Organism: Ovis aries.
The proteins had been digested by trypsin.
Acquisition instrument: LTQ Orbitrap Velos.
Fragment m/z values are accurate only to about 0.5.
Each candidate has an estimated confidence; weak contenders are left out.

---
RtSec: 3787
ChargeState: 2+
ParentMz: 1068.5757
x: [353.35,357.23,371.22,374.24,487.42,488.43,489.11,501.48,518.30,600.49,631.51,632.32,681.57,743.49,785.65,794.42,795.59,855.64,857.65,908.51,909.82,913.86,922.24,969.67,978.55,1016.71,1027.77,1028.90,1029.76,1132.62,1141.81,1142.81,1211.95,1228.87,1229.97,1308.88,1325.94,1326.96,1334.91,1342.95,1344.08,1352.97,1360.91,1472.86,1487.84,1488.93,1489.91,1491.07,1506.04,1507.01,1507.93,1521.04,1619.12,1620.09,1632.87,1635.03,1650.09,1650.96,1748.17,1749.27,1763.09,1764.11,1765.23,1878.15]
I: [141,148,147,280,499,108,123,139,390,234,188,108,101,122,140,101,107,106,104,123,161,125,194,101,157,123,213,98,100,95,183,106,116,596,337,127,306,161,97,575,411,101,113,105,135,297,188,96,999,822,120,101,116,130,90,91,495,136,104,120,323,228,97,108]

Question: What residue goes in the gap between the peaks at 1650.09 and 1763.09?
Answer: The separation is 113.00, consistent with leucine or isoleucine (L/I) at residue mass 113.08.

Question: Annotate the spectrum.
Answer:
ion	m/z
y3 +NLK	374.24
y4 +I	487.42
y5 +I	600.49
y6 +K(cam)	785.65
y7 +Q	913.86
y8 +N	1027.77
y9 +N	1141.81
y10 +S	1228.87
y11 +N	1342.95
y12 +Y	1506.04
y13 +I	1619.12
y14 +E	1748.17
b4	518.30
b5 +I	631.51
b6 +Y	794.42
b7 +N	908.51
b13	1650.09
b14 +I	1763.09
y11-NH3	1325.94
y12-NH3	1488.93
b3-H2O	371.22
b4-NH3	501.48
b8-NH3	978.55
b13-NH3	1632.87
y4 M+1	488.43
y8 M+1	1028.90
y9 M+1	1142.81
y10 M+1	1229.97
y11-NH3 M+1	1326.96
y11 M+1	1344.08
y12-NH3 M+1	1489.91
y12 M+1	1507.01
y13 M+1	1620.09
b13 M+1	1650.96
y14 M+1	1749.27
b14 M+1	1764.11

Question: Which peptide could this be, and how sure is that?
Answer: FLQEIYNSNNQK(cam)IINLK
Posterior probability: 0.90
Alternative assignments: nothing close

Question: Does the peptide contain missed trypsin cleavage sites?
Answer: No missed sites.

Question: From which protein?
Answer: Fibrinogen gamma chain (JEQ12_007052, A0A835ZR75), residues 183 to 199 (shared; other genes: 1).

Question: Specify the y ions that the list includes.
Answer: y3, y4, y5, y6, y7, y8, y9, y10, y11, y12, y13 and y14.